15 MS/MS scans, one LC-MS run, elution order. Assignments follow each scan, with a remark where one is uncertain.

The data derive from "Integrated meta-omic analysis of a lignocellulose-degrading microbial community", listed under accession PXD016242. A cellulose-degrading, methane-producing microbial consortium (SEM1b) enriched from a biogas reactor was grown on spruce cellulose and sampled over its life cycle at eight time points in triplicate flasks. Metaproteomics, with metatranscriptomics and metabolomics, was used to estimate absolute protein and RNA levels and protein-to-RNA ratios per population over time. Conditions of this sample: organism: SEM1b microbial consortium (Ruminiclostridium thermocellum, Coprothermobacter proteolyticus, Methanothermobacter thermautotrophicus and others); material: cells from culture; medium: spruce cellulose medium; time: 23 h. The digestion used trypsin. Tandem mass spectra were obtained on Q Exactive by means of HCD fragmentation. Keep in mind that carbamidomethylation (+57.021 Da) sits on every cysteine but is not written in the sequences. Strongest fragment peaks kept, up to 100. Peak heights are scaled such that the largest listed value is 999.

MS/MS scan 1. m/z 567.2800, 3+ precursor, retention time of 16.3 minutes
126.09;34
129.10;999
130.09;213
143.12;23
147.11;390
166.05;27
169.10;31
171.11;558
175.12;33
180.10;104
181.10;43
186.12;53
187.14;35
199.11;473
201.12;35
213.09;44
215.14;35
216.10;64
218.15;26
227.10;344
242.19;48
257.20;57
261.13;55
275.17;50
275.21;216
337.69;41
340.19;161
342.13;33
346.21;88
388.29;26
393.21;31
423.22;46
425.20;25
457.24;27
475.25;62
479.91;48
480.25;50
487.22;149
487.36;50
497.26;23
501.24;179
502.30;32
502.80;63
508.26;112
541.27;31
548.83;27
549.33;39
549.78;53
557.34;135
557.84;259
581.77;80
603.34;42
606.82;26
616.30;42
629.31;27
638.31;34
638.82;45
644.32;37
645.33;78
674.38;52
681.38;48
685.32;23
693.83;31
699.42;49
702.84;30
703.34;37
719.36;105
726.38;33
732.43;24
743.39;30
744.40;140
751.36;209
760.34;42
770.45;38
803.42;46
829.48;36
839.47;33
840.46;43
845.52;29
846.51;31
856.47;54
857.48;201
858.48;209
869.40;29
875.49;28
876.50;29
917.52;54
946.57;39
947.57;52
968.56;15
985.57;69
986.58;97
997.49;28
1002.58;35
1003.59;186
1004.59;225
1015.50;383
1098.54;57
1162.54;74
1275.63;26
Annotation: no ion series assigned
ID: no confident match
Measured neutral mass: 1698.818 Da

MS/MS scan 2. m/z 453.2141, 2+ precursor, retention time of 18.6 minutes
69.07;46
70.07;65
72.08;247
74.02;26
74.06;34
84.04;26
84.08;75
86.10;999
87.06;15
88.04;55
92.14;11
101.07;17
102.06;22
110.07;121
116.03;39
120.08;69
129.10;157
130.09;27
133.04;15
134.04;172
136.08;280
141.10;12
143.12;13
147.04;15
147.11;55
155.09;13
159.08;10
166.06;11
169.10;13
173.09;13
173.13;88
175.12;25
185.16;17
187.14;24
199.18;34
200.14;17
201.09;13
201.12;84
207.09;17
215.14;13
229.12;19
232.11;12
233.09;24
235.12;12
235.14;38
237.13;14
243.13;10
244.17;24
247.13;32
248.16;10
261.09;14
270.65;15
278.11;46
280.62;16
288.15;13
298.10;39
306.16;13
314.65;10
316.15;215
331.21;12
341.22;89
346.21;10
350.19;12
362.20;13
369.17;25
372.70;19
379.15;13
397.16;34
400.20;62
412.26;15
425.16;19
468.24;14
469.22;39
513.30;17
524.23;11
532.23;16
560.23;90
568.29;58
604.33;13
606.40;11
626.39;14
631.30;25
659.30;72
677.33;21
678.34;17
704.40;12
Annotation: no ion series assigned
ID: unassigned
Measured neutral mass: 904.414 Da

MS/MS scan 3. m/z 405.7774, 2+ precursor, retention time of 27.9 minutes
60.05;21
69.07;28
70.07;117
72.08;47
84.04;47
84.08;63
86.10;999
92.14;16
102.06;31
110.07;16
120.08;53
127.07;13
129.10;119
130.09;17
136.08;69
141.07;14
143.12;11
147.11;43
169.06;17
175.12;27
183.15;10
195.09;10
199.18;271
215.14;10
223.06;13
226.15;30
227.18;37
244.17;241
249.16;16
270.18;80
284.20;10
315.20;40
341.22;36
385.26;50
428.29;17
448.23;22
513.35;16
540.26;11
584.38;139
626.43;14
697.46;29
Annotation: imm. L/I (86.10); int LL-CO (199.18); y2 (244.17); y1-H2O (129.10); imm. P (70.07); imm. K-NH3 (84.08); y1 (147.11); int LL (227.18); int GLLG (341.22); y2-H2O (226.15); y7 (697.46); y1-NH3 (130.09); a2 (143.12); b3 (284.20)
ID: LGLLGLPK 35%; LLGLGLPK 25%; anything else 40%
Two adjacent residues could be the other way round.
Measured neutral mass: 809.540 Da

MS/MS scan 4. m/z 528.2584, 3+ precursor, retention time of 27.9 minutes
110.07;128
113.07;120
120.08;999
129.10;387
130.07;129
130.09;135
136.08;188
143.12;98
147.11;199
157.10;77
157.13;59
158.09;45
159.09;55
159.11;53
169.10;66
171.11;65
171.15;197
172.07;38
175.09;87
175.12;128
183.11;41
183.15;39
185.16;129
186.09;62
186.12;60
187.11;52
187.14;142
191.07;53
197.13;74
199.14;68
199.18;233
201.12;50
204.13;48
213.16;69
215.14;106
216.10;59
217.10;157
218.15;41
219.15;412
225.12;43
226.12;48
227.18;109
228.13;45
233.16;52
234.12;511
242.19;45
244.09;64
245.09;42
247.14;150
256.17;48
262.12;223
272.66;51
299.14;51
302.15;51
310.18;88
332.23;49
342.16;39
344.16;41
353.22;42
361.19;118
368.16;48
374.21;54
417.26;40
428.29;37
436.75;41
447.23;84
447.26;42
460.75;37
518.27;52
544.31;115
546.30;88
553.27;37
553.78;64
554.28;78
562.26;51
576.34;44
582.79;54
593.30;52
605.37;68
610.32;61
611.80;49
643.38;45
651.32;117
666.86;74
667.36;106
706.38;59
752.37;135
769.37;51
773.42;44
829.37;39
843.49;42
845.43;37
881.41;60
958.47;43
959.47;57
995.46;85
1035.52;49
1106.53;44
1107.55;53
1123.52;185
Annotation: imm. F (120.08); a2 (234.12); y1-H2O (129.10); b2 (262.12); y1 (147.11); imm. Y (136.08); y10 (1123.52); y1-NH3 (130.09); y6 (752.37); imm. H (110.07); b3 (361.19); y5 (651.32); y2 (310.18); y8 (995.46); y3 (447.23); y7 (881.41); y10²⁺ (562.26); y11²⁺ (611.80); int VVG (256.17); int VGA (228.13); b2-NH3 (245.09); b3-NH3 (344.16); int GFH (342.16)
ID: NFVVGANETGFHYK 90%
Elemental formula: C73H103N19O21 | Monoisotopic mass: 1581.7576 Da | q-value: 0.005 | Protein: Proline--tRNA ligase (proS, A3DJL6) | Species: Acetivibrio thermocellus | Measured neutral mass: 1581.753 Da | Order not shown by the fragments: N1-F2, G5-A6, G10-F11

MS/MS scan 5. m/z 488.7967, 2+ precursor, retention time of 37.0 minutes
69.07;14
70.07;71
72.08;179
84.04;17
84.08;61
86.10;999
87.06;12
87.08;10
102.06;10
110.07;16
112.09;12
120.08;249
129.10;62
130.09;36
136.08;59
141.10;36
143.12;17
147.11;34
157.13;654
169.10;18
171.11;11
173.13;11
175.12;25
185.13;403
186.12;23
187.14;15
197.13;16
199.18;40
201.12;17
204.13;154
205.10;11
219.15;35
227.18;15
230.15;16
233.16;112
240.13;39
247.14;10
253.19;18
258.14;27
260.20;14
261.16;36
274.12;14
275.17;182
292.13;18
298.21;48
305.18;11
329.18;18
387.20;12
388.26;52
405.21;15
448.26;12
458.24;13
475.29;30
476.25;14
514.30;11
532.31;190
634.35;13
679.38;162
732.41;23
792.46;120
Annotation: no ion series assigned
ID: no peptide assigned
Measured neutral mass: 975.579 Da

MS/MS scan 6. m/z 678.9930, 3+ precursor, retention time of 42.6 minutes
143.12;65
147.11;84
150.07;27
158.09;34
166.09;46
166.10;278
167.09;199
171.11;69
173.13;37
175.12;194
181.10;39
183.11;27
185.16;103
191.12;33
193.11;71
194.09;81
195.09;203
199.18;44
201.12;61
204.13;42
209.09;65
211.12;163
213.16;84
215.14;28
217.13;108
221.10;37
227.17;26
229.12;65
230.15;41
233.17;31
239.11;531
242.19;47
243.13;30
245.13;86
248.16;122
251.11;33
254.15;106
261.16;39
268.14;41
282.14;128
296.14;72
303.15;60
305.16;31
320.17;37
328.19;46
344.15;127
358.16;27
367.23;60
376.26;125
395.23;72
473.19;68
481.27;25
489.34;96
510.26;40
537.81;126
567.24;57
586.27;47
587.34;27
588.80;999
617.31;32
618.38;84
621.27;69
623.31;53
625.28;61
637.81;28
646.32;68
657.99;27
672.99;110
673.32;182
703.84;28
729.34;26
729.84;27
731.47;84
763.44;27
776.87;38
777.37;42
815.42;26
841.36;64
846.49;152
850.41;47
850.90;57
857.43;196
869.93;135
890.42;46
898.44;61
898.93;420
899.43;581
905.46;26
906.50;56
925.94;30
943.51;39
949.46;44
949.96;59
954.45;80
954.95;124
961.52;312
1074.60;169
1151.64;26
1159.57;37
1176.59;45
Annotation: no ion series assigned
ID: no reliable match
Measured neutral mass: 2033.957 Da

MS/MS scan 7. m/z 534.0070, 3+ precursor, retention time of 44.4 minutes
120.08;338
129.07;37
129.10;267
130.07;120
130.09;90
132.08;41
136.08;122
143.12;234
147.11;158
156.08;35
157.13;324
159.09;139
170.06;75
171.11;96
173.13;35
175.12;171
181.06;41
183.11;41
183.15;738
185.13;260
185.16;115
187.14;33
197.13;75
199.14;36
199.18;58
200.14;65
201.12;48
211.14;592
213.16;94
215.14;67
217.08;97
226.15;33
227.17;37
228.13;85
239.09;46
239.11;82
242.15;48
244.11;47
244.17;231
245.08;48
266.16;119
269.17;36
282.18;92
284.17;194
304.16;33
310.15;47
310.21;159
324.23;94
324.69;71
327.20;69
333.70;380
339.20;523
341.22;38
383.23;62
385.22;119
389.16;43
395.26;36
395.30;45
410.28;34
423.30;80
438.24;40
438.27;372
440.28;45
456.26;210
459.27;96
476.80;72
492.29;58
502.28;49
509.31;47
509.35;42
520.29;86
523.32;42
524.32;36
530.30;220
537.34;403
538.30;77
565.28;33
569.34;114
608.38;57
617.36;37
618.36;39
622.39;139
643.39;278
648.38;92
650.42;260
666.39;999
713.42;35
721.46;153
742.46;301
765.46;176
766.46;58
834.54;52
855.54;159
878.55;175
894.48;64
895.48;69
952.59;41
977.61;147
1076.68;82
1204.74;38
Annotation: no ion series assigned
ID: none found
Measured neutral mass: 1598.999 Da

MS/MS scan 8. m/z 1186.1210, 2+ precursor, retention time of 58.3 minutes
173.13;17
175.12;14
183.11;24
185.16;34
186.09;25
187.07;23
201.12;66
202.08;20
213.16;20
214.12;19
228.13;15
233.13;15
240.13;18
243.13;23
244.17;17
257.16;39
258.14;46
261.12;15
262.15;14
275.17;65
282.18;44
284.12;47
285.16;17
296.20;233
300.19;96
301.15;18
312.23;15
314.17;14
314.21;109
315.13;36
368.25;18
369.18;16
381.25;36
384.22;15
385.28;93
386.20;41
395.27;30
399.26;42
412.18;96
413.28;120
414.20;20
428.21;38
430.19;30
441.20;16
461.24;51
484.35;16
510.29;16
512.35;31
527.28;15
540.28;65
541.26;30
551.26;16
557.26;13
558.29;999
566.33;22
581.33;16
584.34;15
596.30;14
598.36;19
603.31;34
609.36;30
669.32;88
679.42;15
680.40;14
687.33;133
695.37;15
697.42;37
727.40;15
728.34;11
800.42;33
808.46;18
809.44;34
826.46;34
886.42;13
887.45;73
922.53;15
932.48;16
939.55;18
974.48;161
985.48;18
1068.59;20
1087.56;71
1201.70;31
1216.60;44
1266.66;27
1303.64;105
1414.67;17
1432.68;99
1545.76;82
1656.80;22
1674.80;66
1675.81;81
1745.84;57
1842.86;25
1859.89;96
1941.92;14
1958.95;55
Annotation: y5 (558.29); b3-H2O (296.20); y9 (974.48); y6 (687.33); b4 (413.28); b3 (314.21); y12 (1303.64); y13 (1432.68); int SLV (300.19); y17 (1859.89); int PGEQ (412.18); a4 (385.28); y6-H2O (669.32); y14 (1545.76); y15+i (1675.81); y8 (887.45); y10 (1087.56); y15 (1674.80); b2 (201.12); y5-H2O (540.28); y2 (275.17); y16 (1745.84); y18 (1958.95); y4 (461.24); int EPG (284.12); y2-NH3 (258.14); y11 (1216.60); int SLV-H2O (282.18); int SLVV (399.26); y3-H2O (386.20); y2-H2O (257.16); int NAEL (428.21); b7 (697.42); int NAE (315.13); int LV-CO (185.16); b8-NH3 (809.44); b8 (826.46); y7 (800.42); b5 (512.35); b4-H2O (395.27); b6-NH3 (609.36); y5-NH3 (541.26); b12-H2O (1266.66); int NA (186.09); y17-NH3 (1842.86); b2-H2O (183.11); int EL (243.13); int GE (187.07); y15-H2O (1656.80); b10 (1068.59); int LV (213.16); int VNAE (414.20); int VN (214.12); b8-H2O (808.46); b9 (939.55); y13-H2O (1414.67); a2 (173.13); int VNA (285.16); a5 (484.35); int LVV (312.23); b9-NH3 (922.53); b7-H2O (679.42); int VVNA (384.22); y18-NH3 (1941.92); int AEL (314.17); b7-NH3 (680.40)
ID: LSLVVNAELESEISSLEPGEQK 99%
Elemental formula: C102H171N25O39 | Monoisotopic mass: 2370.2166 Da | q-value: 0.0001 | Protein: GTP-dependent nucleic acid-binding protein EngD (COPRO5265_1291, B5Y9Z6) | Species: Coprothermobacter proteolyticus | Measured neutral mass: 2370.227 Da | Order not shown by the fragments: L1-S2, G19-E20, Q21-K22

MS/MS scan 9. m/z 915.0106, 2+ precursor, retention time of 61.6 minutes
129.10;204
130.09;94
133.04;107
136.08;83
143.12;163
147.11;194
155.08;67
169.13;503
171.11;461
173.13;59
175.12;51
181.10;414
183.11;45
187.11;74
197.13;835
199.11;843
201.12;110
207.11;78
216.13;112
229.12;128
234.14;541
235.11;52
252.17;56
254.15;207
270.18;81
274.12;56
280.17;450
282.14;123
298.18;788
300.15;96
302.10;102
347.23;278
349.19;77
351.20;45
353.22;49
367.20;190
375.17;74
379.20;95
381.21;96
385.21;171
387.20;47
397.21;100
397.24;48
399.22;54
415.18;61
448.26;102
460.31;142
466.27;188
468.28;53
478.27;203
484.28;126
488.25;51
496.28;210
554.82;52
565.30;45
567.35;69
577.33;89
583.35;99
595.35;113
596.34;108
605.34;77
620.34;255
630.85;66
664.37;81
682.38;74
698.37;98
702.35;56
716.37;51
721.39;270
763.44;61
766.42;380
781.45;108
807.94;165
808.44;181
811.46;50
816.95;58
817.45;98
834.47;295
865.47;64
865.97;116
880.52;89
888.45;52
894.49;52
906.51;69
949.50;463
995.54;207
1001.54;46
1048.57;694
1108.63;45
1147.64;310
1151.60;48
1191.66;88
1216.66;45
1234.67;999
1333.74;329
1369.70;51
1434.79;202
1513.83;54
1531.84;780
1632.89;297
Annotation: no ion series assigned
ID: unidentified
Measured neutral mass: 1828.007 Da

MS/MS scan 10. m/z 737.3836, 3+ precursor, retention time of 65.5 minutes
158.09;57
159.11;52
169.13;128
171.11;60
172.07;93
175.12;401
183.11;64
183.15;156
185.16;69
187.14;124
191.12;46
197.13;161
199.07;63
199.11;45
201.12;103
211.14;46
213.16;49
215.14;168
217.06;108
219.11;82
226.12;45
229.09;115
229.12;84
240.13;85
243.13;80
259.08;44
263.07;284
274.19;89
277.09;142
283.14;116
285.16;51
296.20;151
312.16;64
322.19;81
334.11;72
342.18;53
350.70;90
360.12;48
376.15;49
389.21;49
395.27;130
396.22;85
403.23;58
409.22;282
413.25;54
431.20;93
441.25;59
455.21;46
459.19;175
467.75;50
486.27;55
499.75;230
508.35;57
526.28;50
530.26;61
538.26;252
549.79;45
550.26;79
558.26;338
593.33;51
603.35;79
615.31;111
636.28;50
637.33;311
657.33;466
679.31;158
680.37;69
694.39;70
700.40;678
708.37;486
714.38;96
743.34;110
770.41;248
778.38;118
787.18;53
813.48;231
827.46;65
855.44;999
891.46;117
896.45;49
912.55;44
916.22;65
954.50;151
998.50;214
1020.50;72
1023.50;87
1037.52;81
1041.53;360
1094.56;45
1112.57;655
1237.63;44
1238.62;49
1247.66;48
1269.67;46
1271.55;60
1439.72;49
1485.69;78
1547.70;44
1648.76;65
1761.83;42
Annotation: no ion series assigned
ID: none found
Measured neutral mass: 2209.129 Da

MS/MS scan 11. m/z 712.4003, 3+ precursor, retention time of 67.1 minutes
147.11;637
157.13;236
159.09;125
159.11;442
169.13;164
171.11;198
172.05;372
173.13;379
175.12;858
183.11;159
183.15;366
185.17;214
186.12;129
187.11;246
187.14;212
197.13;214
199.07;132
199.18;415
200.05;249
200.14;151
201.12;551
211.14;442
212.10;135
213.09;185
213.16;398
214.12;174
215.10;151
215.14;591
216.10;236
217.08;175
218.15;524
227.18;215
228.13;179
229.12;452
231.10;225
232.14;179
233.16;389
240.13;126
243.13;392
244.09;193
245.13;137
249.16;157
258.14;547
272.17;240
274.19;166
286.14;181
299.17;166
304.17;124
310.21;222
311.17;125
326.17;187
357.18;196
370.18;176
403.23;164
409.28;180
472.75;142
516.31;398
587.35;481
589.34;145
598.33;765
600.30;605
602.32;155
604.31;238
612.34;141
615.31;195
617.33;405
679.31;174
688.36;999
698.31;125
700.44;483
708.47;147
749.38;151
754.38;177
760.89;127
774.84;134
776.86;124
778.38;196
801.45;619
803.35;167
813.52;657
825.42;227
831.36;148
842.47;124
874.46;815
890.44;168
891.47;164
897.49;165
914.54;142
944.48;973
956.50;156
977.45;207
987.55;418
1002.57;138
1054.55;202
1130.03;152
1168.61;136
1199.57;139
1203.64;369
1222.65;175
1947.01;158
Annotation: no ion series assigned
ID: none found
Measured neutral mass: 2134.179 Da
A peptide near this m/z would explain some peaks: KFIENLEIFSLLANVADAK (3+), giving y1 (147.11); y2 (218.15); y6 (617.33); y7 (688.36); y8 (801.45); b7 (874.46); b8 (987.55)

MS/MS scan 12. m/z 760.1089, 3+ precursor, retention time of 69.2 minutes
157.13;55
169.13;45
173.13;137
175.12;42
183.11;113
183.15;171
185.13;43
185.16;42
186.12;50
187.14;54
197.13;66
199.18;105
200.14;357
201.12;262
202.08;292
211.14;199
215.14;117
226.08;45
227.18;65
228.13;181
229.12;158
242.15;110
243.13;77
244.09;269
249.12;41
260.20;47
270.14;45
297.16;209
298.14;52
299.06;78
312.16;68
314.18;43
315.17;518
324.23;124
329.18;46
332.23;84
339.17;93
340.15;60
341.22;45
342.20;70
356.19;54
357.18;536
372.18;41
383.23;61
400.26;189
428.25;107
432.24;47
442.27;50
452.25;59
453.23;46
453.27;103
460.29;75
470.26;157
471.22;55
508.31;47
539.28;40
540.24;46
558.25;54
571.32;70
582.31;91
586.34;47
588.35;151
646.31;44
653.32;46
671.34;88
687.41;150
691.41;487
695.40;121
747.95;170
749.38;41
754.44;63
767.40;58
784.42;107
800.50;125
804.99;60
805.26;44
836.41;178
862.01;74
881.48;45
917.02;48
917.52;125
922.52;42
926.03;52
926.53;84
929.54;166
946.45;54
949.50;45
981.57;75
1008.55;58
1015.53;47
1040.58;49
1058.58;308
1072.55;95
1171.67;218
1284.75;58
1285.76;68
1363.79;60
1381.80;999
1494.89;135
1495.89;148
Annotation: no ion series assigned
ID: no confident match
Measured neutral mass: 2277.305 Da

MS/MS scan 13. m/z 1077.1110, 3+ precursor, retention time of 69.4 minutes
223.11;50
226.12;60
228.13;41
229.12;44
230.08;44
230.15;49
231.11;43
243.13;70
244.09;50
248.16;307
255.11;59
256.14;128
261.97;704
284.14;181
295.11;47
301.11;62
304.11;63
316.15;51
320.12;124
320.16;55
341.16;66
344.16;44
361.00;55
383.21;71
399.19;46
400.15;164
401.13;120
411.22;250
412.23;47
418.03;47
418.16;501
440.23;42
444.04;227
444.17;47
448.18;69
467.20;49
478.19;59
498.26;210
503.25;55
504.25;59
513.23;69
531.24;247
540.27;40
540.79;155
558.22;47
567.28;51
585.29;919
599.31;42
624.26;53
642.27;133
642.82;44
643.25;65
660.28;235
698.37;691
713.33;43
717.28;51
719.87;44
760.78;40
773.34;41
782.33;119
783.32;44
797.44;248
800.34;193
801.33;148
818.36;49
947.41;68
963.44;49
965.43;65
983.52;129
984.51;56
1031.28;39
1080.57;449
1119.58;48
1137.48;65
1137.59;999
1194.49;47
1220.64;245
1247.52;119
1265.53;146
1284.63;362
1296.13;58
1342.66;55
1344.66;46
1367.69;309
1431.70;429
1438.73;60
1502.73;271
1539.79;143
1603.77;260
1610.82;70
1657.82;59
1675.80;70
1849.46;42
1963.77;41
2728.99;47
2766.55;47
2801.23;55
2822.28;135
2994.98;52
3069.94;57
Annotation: no ion series assigned
ID: no reliable match
Measured neutral mass: 3228.311 Da

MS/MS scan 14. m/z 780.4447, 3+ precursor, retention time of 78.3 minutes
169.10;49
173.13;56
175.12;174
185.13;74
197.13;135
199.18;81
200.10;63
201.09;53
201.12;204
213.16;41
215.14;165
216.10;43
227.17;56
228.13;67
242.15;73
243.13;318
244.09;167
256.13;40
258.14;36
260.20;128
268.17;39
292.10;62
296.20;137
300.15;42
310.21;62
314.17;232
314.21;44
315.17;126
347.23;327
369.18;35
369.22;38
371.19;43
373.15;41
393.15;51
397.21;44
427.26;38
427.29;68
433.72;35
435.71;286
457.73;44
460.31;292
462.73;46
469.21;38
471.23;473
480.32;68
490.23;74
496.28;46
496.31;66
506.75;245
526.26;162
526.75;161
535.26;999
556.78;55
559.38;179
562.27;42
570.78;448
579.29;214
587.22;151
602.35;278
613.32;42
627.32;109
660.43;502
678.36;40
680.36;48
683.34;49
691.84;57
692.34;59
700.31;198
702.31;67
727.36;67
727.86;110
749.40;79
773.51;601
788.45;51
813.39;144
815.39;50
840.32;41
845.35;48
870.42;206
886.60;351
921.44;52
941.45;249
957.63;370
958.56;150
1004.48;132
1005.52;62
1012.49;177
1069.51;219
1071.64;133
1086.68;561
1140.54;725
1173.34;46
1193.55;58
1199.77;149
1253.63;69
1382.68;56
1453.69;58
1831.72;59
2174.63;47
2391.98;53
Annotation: no ion series assigned
ID: unknown
Measured neutral mass: 2338.312 Da

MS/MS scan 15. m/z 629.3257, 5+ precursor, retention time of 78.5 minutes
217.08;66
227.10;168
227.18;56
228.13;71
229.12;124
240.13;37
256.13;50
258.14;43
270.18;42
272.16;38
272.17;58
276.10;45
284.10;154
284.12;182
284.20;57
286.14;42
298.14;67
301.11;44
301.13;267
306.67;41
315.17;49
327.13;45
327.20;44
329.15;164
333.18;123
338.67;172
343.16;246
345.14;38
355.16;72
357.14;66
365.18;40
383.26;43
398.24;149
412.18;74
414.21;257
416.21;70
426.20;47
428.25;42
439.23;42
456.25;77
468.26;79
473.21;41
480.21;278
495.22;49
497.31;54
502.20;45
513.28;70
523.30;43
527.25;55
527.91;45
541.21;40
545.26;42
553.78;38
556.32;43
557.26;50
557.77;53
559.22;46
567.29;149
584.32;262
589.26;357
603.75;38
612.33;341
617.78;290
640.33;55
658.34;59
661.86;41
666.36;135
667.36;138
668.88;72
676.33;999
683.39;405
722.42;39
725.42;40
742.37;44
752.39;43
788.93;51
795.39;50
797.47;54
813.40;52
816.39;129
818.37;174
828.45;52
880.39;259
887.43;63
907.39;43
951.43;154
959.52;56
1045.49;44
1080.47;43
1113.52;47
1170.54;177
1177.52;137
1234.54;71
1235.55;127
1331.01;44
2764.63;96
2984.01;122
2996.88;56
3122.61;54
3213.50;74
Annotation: y6 (676.33); b6 (683.39); y11²⁺ (589.26); y6-CH4SO (612.33); y12²⁺ (617.78); y4 (480.21); b2 (301.13); b5 (584.32); y8 (880.39); b3 (414.21); int GLGD (343.16); int GPE (284.12); y12-CH4SO (1170.54); y6²⁺ (338.67); int PE (227.10); y9 (951.43); b2-NH3 (284.10); b5-NH3 (567.29); int NLVA (398.24); y11 (1177.52); b6-NH3 (666.36); y8-CH4SO (816.39); int DI (229.12); y3 (333.18); y7²⁺ (412.18); int GPEA (355.16); y12 (1234.54); int NL (228.13); y4-CH4SO (416.21); b4 (513.28); int PEA (298.14); int TD (217.08); y9-CH4SO (887.43); int LVA (284.20); y11-CH4SO²⁺+i (557.77); y11-CH4SO²⁺ (557.26); y3-H2O (315.17); y11-CH4SO (1113.52); int PEAGM[+15.9949] (502.20); int AGM[+15.9949] (276.10); int NLV (327.20); a5 (556.32); y10 (1080.47); int LVAV (383.26); int VAV (270.18); int LGD (286.14); int PVM[+15.9949]E (473.21); y6-CH4SO²⁺ (306.67); int TAV (272.16); int DGTA (345.14)
ID: WNLVAVITDGTAVLGLGDIGPEAGM[+15.9949]PVM[+15.9949]EGK 90%
Elemental formula: C138H224N34O45S2 | Monoisotopic mass: 3141.5726 Da | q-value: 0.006 | Protein: Malic protein NAD-binding protein (Cthe_0344, A3DCA3) | Species: Acetivibrio thermocellus | Measured neutral mass: 3141.592 Da | Order not shown by the fragments: W1-N2, I7-I19, P26-V27, E29-K31